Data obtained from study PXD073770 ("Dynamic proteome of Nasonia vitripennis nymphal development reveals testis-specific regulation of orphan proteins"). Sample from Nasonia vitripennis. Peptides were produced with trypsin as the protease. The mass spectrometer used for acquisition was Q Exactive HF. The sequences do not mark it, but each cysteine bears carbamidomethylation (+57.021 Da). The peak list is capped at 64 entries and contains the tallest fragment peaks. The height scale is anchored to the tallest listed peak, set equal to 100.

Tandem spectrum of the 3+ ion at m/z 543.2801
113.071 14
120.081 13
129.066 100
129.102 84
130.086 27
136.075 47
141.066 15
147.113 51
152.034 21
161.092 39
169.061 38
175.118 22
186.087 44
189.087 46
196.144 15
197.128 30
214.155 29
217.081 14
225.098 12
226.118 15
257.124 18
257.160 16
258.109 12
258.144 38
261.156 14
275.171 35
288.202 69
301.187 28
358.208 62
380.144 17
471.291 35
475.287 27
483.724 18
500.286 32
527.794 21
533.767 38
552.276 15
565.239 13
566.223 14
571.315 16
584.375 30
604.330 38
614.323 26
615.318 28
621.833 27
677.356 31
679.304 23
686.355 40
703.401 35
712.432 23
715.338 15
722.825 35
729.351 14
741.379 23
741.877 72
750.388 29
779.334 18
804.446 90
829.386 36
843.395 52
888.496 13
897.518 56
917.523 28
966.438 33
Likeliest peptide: GAQETSHITVETVQK (secure)
Molecular formula: C68H114N20O26
Monoisotopic mass: 1626.8213 Da
Cleavages seen: 12 of 14
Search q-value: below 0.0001
Order not fixed by the main ion series: G1-A2, T12-V13
Marked peaks: y1 (147.113); y2 (275.171); y4 (475.287); y5 (604.330); y6 (703.401); y7 (804.446); y8 (917.523); y9²⁺ (527.794); y10²⁺ (571.315); y11²⁺ (621.833); y12²⁺ (686.355); y13²⁺ (750.388); b2 (129.066); b3 (257.124); y1-H2O (129.102); y1-NH3 (130.086); y2-H2O (257.160); y2-NH3 (258.144); y12-H2O²⁺ (677.356); y13-NH3²⁺ (741.877)
Further peaks fit a co-eluting peptide: TSGQQILGPGK, 2+, precursor 543.30. Ions: b2 (189.087); y3 (301.187); y4 (358.208); y5 (471.291); y6 (584.375); y7 (712.432); y9 (897.518)